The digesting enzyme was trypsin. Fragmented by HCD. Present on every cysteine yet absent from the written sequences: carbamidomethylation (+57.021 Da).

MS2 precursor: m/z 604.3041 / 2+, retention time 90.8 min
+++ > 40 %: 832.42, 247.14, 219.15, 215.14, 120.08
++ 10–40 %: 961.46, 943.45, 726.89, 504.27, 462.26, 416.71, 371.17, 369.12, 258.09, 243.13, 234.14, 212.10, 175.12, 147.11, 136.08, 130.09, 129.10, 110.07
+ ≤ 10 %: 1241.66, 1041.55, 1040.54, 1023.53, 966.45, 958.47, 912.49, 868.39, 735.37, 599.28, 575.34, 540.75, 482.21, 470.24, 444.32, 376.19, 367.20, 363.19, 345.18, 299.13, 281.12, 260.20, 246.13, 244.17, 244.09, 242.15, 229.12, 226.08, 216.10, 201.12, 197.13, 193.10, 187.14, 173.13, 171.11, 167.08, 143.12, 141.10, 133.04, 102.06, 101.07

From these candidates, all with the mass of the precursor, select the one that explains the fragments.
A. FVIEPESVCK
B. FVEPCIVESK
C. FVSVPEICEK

Option B: FVEPCIVESK.

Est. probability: 99%
Annotated peaks: 102.06 -> immonium E, 120.08 -> immonium F, 129.10 -> y1-H2O, 130.09 -> y1-NH3, 133.04 -> immonium C(cam), 147.11 -> y1, 201.12 -> internal-VE-CO, 219.15 -> a2, 229.12 -> internal-VE, 234.14 -> y2, 247.14 -> b2, 258.09 -> internal-PC, 345.18 -> y3-H2O, 363.19 -> y3, 371.17 -> internal-PCI, 376.19 -> b3, 416.71 -> y7++, 462.26 -> y4, 470.24 -> internal-PCIV, 575.34 -> y5, 599.28 -> internal-PCIVE, 735.37 -> y6, 832.42 -> y7, 943.45 -> y8-H2O, 961.46 -> y8